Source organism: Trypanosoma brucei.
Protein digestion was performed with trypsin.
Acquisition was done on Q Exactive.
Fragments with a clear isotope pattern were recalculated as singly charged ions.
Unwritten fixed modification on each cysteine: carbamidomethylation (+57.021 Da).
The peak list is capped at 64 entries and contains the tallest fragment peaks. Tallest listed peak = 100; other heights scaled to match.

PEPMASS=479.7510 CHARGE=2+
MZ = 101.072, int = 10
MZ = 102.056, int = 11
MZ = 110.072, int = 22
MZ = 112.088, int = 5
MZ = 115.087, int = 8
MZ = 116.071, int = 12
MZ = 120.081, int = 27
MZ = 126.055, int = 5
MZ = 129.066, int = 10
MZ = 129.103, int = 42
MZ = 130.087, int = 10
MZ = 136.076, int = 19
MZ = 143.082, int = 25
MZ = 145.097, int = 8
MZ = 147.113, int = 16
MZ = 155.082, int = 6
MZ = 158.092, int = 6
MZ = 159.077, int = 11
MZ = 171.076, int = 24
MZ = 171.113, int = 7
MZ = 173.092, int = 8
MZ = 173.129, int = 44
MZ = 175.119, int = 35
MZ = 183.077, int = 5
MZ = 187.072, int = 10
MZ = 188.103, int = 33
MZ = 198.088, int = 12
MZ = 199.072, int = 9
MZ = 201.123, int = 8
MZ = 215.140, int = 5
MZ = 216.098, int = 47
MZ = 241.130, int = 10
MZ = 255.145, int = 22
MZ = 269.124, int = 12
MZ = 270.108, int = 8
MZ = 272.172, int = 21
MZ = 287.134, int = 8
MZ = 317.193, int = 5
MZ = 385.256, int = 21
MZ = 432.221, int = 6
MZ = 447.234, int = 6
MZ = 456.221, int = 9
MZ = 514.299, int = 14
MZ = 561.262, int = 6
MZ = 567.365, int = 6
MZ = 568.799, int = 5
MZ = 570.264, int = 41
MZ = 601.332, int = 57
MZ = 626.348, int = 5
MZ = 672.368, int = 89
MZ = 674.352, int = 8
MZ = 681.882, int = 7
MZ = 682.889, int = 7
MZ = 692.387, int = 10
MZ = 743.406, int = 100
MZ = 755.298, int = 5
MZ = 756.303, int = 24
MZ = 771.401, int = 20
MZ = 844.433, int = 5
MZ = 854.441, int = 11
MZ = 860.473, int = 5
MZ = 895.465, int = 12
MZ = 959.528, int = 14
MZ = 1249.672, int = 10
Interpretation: NTAASELPR
Estimated probability: 0.99
Not ruled out: nothing close
Formula: C39H67N13O15; Theoretical neutral mass: 957.4880 Da; Precursor mass error: -0.5 ppm; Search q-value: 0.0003; From protein: Uncharacterized protein (Tb07.27M11.600, Q57WR7); Protein positions: 174-182; Protein's organism: Trypanosoma brucei; Precursor neutral mass: 957.487 Da; Stretches of unproven order: N1-T2
Fragment assignments: 743.406 [y7]; 672.368 [y6]; 601.332 [y5]; 216.098 [b2]; 175.119 [y1]; 188.103 [a2]; 143.082 [internal AA]; 255.145 [y2-NH3]; 272.172 [y2]; 385.256 [y3]; 514.299 [y4]; 198.088 [b2-H2O]; 269.124 [b3-H2O]; 159.077 [internal AS]; 102.056 [Imm-E]; 199.072 [b2-NH3]; 173.092 [internal TA]; 270.108 [b3-NH3]; 287.134 [b3]; 145.097 [internal TA-CO]; 115.087 [internal AA-CO]; 155.082 [internal TA-H2O]; 158.092 [y1-NH3]; 112.088 [Imm-R-NH3]